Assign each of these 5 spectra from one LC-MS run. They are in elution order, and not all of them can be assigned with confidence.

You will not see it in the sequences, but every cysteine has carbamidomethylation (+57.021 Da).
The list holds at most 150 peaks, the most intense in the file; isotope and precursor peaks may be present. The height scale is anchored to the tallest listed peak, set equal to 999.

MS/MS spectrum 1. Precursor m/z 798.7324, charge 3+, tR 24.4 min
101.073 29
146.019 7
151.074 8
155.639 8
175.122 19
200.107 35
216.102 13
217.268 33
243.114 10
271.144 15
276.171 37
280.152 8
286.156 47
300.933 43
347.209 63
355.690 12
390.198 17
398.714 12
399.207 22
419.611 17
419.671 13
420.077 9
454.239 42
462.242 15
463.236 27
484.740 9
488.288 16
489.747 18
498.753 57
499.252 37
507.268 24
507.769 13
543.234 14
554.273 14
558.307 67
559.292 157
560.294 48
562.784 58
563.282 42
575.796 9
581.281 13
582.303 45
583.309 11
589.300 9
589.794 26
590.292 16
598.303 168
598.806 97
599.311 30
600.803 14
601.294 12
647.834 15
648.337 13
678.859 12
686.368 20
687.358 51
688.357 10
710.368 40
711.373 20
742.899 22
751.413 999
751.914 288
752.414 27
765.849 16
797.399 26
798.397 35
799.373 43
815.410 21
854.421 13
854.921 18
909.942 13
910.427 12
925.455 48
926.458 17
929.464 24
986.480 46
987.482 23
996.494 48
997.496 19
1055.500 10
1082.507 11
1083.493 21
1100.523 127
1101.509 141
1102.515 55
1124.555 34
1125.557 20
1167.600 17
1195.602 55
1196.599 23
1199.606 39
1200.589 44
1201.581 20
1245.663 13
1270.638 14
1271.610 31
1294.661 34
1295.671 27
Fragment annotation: 175.12 y1+ +R; 276.17 y2+ +T; 347.21 y3+ +A; 462.24 y4+ +N[Deamidated]; 559.29 y5+ +P; 280.15 y5++; 687.36 y6+ +Q; 815.41 y7+ +Q; 929.46 y8+ +N; 986.48 y9+ +G; 1100.52 y10+ +N; 1199.61 y11+ +V; 1270.64 y12+ +A; 286.16 b2+ +RE; 454.24 b4+ +PA; 582.30 b5+ +Q; 710.37 b6+ +Q; 355.69 b6++; 399.21 b7++ +S; 925.46 b8+ +Q; 463.24 b8++; 996.49 b9+ +A; 498.75 b9++; 1124.56 b10+ +Q; 562.78 b10++; 1195.60 b11+ +A; 598.30 b11++; 1294.66 b12+ +V; 647.83 b12++; 854.42 b16++; 271.14 y5-H2O++; 484.74 y9-H2O++; 1082.51 y10-H2O+; 1083.49 y10-NH3+; 390.20 b7-H2O++; 489.75 b9-H2O++; 554.27 b10-NH3++; 589.30 b11-H2O++; 589.79 b11-NH3++; 909.94 b17-NH3++; 1167.60 a11+; 200.11 internal-AQ; 216.10 internal-QS; 243.11 internal-NQ; 101.07 imm. Q; 499.25 b9++ isotope; 560.29 y5+ isotope; 563.28 b10++ isotope; 583.31 b5+ isotope; 590.29 b11-NH3++ isotope; 598.81 b11++ isotope; 599.31 b11++ 2nd isotope; 648.34 b12++ isotope; 688.36 y6+ isotope; 711.37 b6+ isotope; 854.92 b16++ isotope; 926.46 b8+ isotope; 987.48 y9+ isotope; 997.50 b9+ isotope; 1125.56 b10+ isotope; 1196.60 b11+ isotope; 1295.67 b12+ isotope
Candidate sequences:
1. REPAQQSQAQAVNGNQQPN[Deamidated]ATR: 95%
Modified residues: deamidation on N19
Elemental formula: C95H156N36O37
Precursor error: +13.4 ppm
Bond coverage: 19 of 21
Protein's organism: Brochothrix thermosphacta
Neutral mass: 2393.175 Da
Residues whose order the peaks leave open: R1-E2, P3-A4

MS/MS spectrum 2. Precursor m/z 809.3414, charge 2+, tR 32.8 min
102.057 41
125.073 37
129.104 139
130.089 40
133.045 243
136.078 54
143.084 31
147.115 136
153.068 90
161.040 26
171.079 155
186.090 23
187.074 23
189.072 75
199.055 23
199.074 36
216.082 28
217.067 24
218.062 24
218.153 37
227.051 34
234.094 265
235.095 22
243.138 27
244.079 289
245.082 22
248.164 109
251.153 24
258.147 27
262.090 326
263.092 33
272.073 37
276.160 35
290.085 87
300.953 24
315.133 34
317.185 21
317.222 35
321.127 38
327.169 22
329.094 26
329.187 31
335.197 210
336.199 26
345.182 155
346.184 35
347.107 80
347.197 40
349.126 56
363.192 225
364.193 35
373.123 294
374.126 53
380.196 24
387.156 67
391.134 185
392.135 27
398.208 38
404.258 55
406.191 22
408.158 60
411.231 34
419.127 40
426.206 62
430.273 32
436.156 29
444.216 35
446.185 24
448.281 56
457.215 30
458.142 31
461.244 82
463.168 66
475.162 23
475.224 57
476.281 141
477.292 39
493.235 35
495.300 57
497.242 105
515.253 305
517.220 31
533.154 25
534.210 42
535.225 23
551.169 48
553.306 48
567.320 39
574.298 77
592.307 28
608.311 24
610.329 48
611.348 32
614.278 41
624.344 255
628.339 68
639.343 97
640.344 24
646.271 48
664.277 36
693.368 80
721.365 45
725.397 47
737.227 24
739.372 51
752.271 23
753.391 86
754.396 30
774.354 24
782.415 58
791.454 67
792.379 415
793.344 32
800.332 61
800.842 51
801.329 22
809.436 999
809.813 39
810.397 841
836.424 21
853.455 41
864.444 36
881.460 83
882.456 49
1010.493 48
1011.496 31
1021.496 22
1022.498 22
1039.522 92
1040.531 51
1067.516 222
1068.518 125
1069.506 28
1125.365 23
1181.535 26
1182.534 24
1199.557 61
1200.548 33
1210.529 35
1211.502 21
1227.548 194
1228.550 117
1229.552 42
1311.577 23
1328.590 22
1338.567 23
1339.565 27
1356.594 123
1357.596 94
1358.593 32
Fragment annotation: 147.12 y1+ +K; 248.16 y2+ +T; 363.19 y3+ +S[Formyl]; 476.28 y4+ +I; 639.34 y5+ +Y; 753.39 y6+ +N; 1010.49 y8+ +EQ; 1067.52 y9+ +G; 1227.55 y10+ +C; 614.28 y10++; 1356.59 y11+ +E; 262.09 b2+ +CT; 391.13 b3+ +E; 551.17 b4+ +C; 737.23 b6+ +GE; 129.10 y1-H2O+; 130.09 y1-NH3+; 345.18 y3-H2O+; 497.24 y8-NH3++; 1210.53 y10-NH3+; 1339.57 y11-NH3+; 244.08 b2-H2O+; 373.12 b3-H2O+; 533.15 b4-H2O+; 133.05 a1+; 234.09 a2+; 800.33 precursor-H2O++; 187.07 internal-GE; 218.06 internal-CG; 272.07 internal-EC-H2O; 290.09 internal-EC; 315.13 internal-GEQ; 329.09 internal-ECG-H2O; 347.11 internal-ECG; 493.24 internal-YIS[Formyl]T; 535.23 internal-EQNY; 102.06 imm. E; 136.08 imm. Y; 235.10 a2+ isotope; 245.08 b2-H2O+ isotope; 263.09 b2+ isotope; 346.18 y3-H2O+ isotope; 364.19 y3+ isotope; 374.13 b3-H2O+ isotope; 392.14 b3+ isotope; 640.34 y5+ isotope; 754.40 y6+ isotope; 1011.50 y8+ isotope; 1068.52 y9+ isotope; 1228.55 y10+ isotope; 1229.55 y10+ 2nd isotope; 1357.60 y11+ isotope; 1358.59 y11+ 2nd isotope
Candidate sequences:
1. CTECGEQNYIS[Formyl]TK: 55%
2. CTECGEQNYIST[Formyl]K: 35%
The doubt is over which residue is modified.
Protein's organism: Brochothrix thermosphacta
Neutral mass: 1616.668 Da

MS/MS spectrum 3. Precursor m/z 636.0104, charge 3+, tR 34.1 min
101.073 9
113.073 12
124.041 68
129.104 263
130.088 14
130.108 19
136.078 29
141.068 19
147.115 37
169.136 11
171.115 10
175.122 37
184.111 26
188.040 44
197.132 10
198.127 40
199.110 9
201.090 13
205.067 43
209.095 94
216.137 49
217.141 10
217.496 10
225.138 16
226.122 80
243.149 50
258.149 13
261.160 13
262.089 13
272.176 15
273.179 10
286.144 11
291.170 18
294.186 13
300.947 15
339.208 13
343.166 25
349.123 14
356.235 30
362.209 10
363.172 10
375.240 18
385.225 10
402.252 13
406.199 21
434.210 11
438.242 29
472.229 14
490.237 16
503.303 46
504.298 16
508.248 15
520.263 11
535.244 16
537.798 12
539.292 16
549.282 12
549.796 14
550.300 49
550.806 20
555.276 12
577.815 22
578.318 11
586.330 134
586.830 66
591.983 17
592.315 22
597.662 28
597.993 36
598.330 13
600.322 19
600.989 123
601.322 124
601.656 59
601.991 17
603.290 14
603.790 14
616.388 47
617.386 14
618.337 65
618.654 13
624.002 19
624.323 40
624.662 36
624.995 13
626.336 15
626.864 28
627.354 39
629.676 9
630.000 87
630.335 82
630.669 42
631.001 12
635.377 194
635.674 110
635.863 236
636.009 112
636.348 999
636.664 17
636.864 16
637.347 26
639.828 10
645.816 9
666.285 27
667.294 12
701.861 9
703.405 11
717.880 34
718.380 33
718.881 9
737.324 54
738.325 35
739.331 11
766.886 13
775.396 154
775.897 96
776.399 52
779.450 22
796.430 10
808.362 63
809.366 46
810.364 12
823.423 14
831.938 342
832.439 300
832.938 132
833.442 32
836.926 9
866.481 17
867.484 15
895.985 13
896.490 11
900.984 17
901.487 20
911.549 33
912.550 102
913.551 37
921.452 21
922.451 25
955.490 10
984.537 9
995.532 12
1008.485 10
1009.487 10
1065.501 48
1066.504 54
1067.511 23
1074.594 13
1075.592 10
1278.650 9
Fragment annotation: 175.12 y1+ +R; 375.24 y3+ +TV; 503.30 y4+ +Q; 616.39 y5+ +I; 779.45 y6+ +Y; 866.48 y7+ +S; 995.53 y8+ +E; 1278.65 y11+ +PGE; 639.83 y11++; 717.88 y12++ +R; 775.40 y13++ +D; 831.94 y14++ +I; 895.99 y15++ +K; 597.66 y15+++; 243.15 b2+ +NK; 356.24 b3+ +I; 520.26 b9++; 701.86 b12++ +SYI; 766.89 y13-NH3++; 823.42 y14-NH3++; 225.14 b2-H2O+; 226.12 b2-NH3+; 113.07 b2-H2O++; 339.21 b3-NH3+; 555.28 b10-NH3++; 629.68 precursor-H2O+++; 630.00 precursor-NH3+++; 635.67 precursor+++; 385.23 internal-IDR; 101.07 imm. Q; 136.08 imm. Y; 597.99 y15+++ isotope; 598.33 y15+++ 2nd isotope; 617.39 y5+ isotope; 630.34 precursor-NH3+++ isotope; 630.67 precursor-NH3+++ 2nd isotope; 631.00 precursor-NH3+++ 3rd isotope; 636.01 precursor+++ isotope; 718.38 y12++ isotope; 718.88 y12++ 2nd isotope; 775.90 y13++ isotope; 776.40 y13++ 2nd isotope; 832.44 y14++ isotope; 832.94 y14++ 2nd isotope; 833.44 y14++ 3rd isotope; 867.48 y7+ isotope; 896.49 y15++ isotope
Candidate sequences:
1. NKIDRPGEESYIQTVR picked at isotope +1: 99%
Modified residues: none
Elemental formula: C81H133N25O28
Bond coverage: 12 of 15
Protein's organism: Brochothrix thermosphacta
Neutral mass: 1905.009 Da (M+1 peak)
Residues whose order the peaks leave open: P6-E8, T14-V15

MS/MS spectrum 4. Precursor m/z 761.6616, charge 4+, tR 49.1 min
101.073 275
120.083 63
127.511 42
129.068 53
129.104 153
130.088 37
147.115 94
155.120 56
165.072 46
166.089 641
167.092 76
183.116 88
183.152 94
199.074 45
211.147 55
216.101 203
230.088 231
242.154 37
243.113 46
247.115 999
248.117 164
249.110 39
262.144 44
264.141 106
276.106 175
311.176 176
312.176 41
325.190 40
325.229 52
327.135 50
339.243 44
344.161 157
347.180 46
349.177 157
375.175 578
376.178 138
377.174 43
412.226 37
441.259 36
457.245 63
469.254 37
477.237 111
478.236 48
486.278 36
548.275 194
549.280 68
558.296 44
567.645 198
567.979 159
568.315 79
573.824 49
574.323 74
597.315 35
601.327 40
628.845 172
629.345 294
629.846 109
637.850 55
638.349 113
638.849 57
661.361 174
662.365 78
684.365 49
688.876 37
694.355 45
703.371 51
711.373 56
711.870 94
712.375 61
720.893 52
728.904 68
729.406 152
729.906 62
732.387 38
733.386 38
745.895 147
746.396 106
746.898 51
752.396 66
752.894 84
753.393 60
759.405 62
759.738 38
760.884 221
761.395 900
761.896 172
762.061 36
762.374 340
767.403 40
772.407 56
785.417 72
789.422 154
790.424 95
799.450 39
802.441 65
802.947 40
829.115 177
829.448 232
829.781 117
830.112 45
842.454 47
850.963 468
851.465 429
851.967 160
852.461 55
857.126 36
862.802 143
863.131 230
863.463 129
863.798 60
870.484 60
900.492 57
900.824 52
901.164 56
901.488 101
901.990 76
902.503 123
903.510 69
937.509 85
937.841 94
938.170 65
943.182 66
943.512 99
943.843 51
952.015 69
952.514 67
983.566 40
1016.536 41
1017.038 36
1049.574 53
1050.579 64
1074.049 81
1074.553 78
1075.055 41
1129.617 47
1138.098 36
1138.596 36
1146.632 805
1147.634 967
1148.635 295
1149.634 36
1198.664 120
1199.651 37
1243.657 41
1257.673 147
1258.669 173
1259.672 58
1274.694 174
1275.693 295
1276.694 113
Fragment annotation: 147.12 y1+ +K; 1275.69 y11+; 638.35 y11++; 688.88 y12++ +T; 745.90 y13++ +N; 802.44 y14++ +L; 850.96 y15++ +P; 567.65 y15+++; 601.33 y16+++ +T; 952.02 y17++ +T; 1016.54 y18++ +E; 1074.05 y19++ +D; 1138.10 y20++ +K; 829.12 y22+++ +PL; 862.80 y23+++ +T; 900.49 y24+++ +L; 943.18 y25+++ +Q; 216.10 b2+ +TN; 344.16 b3+ +Q; 457.25 b4+ +L; 558.30 b5+ +T; 129.10 y1-H2O+; 130.09 y1-NH3+; 1257.67 y11-H2O+; 1258.67 y11-NH3+; 629.35 y11-H2O++; 842.45 y15-NH3++; 199.07 b2-NH3+; 327.14 b3-NH3+; 711.37 b13-H2O++; 711.87 b13-NH3++; 325.19 internal-PLN; 339.24 internal-PLK; 684.37 internal-PLKDET; 101.07 imm. Q; 120.08 imm. F; 567.98 y15+++ isotope; 568.32 y15+++ 2nd isotope; 629.85 y11-H2O++ isotope; 638.85 y11++ isotope; 712.38 b13-NH3++ isotope; 746.40 y13++ isotope; 746.90 y13++ 2nd isotope; 802.95 y14++ isotope; 829.45 y22+++ isotope; 829.78 y22+++ 2nd isotope; 830.11 y22+++ 3rd isotope; 851.47 y15++ isotope; 851.97 y15++ 2nd isotope; 852.46 y15++ 3rd isotope; 863.13 y23+++ isotope; 863.46 y23+++ 2nd isotope; 863.80 y23+++ 3rd isotope; 900.82 y24+++ isotope; 901.16 y24+++ 2nd isotope; 943.51 y25+++ isotope; 943.84 y25+++ 2nd isotope; 952.51 y17++ isotope; 1017.04 y18++ isotope; 1074.55 y19++ isotope; 1075.06 y19++ 2nd isotope; 1138.60 y20++ isotope; 1259.67 y11-NH3+ isotope; 1276.69 y11+ isotope
Candidate sequences:
1. TNQLTPLKDETTPLNTFAERPLTQGEK picked at isotope +1: 99%
Modified residues: none
Elemental formula: C132H216N36O46
Bond coverage: 15 of 26
Neutral mass: 3042.617 Da (M+1 peak)
Residues whose order the peaks leave open: T1-N2, P6-L7, F17-E26

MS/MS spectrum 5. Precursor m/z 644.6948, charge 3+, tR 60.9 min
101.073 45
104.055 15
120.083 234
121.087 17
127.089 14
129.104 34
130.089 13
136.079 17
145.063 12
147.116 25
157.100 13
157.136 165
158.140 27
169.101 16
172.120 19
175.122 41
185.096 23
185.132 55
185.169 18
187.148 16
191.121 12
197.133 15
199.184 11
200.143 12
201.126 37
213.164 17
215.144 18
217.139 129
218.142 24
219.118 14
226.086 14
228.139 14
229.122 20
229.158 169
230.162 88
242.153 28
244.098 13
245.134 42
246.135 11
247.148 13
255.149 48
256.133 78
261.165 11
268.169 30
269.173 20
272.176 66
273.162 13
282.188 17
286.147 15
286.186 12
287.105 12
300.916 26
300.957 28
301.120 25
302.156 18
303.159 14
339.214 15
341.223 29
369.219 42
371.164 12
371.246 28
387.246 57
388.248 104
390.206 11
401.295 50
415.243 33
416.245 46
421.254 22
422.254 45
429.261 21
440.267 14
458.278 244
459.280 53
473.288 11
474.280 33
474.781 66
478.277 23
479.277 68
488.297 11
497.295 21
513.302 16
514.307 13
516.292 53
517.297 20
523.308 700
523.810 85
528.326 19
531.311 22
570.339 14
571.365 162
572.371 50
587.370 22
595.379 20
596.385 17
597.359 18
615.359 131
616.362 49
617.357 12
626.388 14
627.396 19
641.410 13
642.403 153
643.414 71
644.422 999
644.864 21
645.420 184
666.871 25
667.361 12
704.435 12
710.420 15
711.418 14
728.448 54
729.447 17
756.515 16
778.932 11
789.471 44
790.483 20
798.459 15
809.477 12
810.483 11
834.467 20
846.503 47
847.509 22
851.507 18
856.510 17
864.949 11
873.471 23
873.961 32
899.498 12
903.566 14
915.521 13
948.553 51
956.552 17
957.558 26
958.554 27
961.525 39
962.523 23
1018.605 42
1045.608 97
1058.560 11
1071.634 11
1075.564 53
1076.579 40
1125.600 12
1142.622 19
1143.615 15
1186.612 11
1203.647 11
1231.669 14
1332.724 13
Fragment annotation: 175.12 y1+ +R; 272.18 y2+ +P; 371.25 y3+ +V; 458.28 y4+ +S; 571.37 y5+ +I; 286.19 y5++; 642.40 y6+ +A; 789.47 y7+ +F; 846.50 y8+ +G; 961.53 y9+ +N[Deamidated]; 1075.56 y10+ +N; 185.10 b2+ +SP; 256.13 b3+ +A; 369.22 b4+ +I; 516.29 b5+ +F; 615.36 b6+ +V; 728.45 b7+ +I; 856.51 b8+ +Q; 255.15 y2-NH3+; 440.27 y4-H2O+; 1186.61 y11-NH3+; 157.10 a2+; 228.14 a3+; 341.22 a4+; 488.30 a5+; 282.19 internal-PAI; 287.11 internal-NN[Deamidated]G; 528.33 internal-PAIFV; 641.41 internal-PAIFVI; 101.07 imm. Q; 120.08 imm. F; 121.09 imm. F isotope; 459.28 y4+ isotope; 517.30 b5+ isotope; 572.37 y5+ isotope; 616.36 b6+ isotope; 729.45 b7+ isotope; 847.51 y8+ isotope; 962.52 y9+ isotope
Candidate sequences:
1. SPAIFVIQNN[Deamidated]GFAISVPR picked at isotope +1: 90%
Modified residues: deamidation on N10
Elemental formula: C89H139N23O25
Bond coverage: 16 of 17
Protein's organism: Brochothrix thermosphacta
Neutral mass: 1931.063 Da (M+1 peak)
Residues whose order the peaks leave open: S1-P2

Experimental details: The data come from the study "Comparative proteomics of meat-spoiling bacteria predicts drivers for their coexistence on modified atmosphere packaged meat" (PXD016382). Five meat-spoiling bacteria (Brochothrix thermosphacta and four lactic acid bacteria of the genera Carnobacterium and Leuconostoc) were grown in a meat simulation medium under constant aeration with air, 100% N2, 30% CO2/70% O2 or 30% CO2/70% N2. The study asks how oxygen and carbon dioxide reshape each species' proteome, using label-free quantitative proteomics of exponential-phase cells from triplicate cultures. Recorded for this sample: material: bacterial cells; medium: meat simulation medium; time: exponential growth phase. The proteins had been digested by trypsin. The measurements used Q Exactive HF-X as the mass spectrometer and HCD for fragmentation.